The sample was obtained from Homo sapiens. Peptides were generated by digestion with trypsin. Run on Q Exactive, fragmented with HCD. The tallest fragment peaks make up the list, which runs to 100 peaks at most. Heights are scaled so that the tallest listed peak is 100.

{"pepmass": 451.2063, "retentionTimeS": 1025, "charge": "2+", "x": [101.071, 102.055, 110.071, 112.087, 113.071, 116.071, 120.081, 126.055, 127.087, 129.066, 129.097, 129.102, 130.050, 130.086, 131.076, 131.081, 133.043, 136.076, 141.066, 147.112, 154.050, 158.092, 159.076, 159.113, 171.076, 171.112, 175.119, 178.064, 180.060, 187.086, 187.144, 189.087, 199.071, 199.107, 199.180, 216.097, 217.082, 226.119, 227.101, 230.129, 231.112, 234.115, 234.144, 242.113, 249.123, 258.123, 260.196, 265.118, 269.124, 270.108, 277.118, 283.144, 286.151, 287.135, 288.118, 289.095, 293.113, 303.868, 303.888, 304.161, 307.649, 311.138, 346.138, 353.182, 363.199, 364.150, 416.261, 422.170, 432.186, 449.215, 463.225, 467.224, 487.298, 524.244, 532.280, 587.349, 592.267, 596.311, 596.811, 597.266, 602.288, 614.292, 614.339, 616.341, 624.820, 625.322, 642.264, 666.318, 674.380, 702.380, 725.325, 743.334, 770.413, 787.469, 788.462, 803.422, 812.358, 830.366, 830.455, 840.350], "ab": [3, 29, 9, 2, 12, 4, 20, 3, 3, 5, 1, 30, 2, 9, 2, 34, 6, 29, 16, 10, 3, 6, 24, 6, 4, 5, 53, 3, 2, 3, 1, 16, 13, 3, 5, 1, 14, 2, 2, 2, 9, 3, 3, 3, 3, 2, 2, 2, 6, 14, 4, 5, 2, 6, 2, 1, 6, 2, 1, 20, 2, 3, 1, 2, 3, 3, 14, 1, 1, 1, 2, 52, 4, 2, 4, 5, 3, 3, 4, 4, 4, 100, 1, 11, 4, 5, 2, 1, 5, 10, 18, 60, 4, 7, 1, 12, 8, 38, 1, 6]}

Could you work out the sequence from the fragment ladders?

The precursor at m/z 451.2063 with charge 2+ has a neutral mass of 900.398 Da.

Start at 19.018 (water plus a proton) and follow the y series from the C-terminus:
y1 175.119: +156.101 = R
y2 304.161: +129.042 = E
y3 467.224: +163.063 = Y
y4 614.292: +147.068 = F
y5 743.334: +129.042 = E
y6 830.366: +87.032 = S
What is left from the last y ion to MH+: 71.04 = A

b ions, from the N-terminus, starting at a proton (1.007):
b2 159.076: +158.069 = maybe A + S, or G + T; order not shown
b3 288.118: +129.042 = E

The spectrum is assigned to ASEFYER, calculated mass 900.398 Da.

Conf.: 0.99
Annotation:
| m/z | ion |
|---|---|
| 102.06 | imm E |
| 112.09 | imm R-NH3 |
| 120.08 | imm F |
| 131.08 | a2 |
| 136.08 | imm Y |
| 141.07 | b2-H2O |
| 158.09 | y1-NH3 |
| 159.08 | b2 |
| 175.12 | y1 |
| 189.09 | int. SE-CO |
| 199.07 | int. SE-H2O |
| 217.08 | int. SE |
| 249.12 | int. EF-CO |
| 265.12 | int. YE-CO |
| 270.11 | b3-H2O |
| 277.12 | int. EF |
| 283.14 | int. FY-CO |
| 286.15 | y2-H2O |
| 287.14 | y2-NH3 |
| 288.12 | b3 |
| 293.11 | int. YE |
| 304.16 | y2 |
| 307.65 | y4^2 |
| 311.14 | int. FY |
| 346.14 | int. SEF-H2O |
| 364.15 | int. SEF |
| 449.22 | y3-H2O |
| 467.22 | y3 |
| 597.27 | y4-NH3 |
| 614.29 | y4 |
| 725.33 | y5-H2O |
| 743.33 | y5 |
| 812.36 | y6-H2O |
| 830.37 | y6 |